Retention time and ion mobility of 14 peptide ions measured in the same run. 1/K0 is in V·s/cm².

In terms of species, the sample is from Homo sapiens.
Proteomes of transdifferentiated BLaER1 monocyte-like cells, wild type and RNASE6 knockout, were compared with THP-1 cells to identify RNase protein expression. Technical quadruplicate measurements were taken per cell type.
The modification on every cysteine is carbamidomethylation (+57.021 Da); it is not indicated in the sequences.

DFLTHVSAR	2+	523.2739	29.9	0.863
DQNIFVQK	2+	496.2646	27.3	0.821
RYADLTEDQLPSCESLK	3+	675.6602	49.0	0.843
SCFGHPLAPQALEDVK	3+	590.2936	50.7	0.810
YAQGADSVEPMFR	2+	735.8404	45.6	0.988
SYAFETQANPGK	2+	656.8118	26.3	0.932
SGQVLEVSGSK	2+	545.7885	15.2	0.836
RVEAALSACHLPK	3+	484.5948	21.6	0.834
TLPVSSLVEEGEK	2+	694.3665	54.6	0.971
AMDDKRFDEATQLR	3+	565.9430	29.4	0.818
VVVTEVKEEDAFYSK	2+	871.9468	41.6	1.106
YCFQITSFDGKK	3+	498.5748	51.8	0.790
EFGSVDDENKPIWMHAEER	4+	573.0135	50.5	0.850
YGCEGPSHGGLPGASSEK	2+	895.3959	16.2	1.121